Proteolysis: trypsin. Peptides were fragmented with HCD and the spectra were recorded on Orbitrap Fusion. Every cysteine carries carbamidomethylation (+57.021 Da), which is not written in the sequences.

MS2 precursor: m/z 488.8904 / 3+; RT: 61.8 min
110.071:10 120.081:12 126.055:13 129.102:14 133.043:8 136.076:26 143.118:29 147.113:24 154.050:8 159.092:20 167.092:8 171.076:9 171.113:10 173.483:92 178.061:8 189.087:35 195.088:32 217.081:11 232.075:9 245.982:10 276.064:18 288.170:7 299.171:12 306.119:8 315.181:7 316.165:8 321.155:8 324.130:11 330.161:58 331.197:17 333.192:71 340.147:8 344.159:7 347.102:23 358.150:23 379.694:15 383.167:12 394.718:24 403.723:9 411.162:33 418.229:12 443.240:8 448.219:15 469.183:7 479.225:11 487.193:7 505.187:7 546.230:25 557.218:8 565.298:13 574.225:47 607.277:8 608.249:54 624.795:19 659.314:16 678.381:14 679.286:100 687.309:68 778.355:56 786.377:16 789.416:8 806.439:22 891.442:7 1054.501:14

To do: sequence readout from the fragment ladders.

In neutral form, the 3+ precursor at m/z 488.8904 has a mass of 1463.649 Da.

y ladder (C-terminus first), start = water + proton (19.018):
y1 147.113: +128.095 = K
y2 333.192: +186.079 = W
y3 448.219: +115.027 = D
y4 608.249: +160.030 = C(+57.02)
y5 679.286: +71.037 = A
y6 778.355: +99.069 = V
y7 891.442: +113.087 = L/I
y8 1054.501: +163.059 = Y
Final y -> MH+: 410.16 = a gap, not read here

b-ion ladder, read starting at the N-terminus, from a single proton (1.007):
b2 217.081: +216.074 = perhaps D + T, or E + S (order unknown)
b4 411.162: +194.081 = perhaps G + H (order unknown)
b5 574.225: +163.063 = Y
b6 687.309: +113.084 = L/I
b7 786.377: +99.068 = V

Result: {216.074}{194.081}YLVACDWK, incomplete where a mass is shown. L = Leu or Ile.

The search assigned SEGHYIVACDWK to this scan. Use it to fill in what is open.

216.074 = SE (calculated 216.075)
194.081 = GH (calculated 194.080)
Its calculated mass is 1463.650 Da, and the precursor gives 1463.649.

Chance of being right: 0.99
Fragment matches: y5 679.286 | y2 333.192 | b6 687.309 | y6 778.355 | y4 608.249 | b5 574.225 | a2 189.087 | b4 411.162 | int. GH 195.088 | int. VA-CO 143.118 | Imm-Y 136.076 | a5 546.230 | y1 147.113 | int. GHY 358.150 | int. ACD 347.102 | Imm-W 159.092 | y10^2+ 624.795 | int. CD 276.064 | a6 659.314 | b7 786.377 | y3 448.219 | y1-H2O 129.102 | y8 1054.501 | a4 383.167 | b2 217.081 | int. EGH 324.130 | Imm-H 110.071 | int. VA 171.113 | int. AC 232.075 | y5^2+ 340.147 | y2-NH3 316.165 | int. GH-CO 167.092 | Imm-C(cam) 133.043 | int. EGH-H2O 306.119 | y2-H2O 315.181 | b6^2+ 344.159 | int. EGHY 487.193 | y7 891.442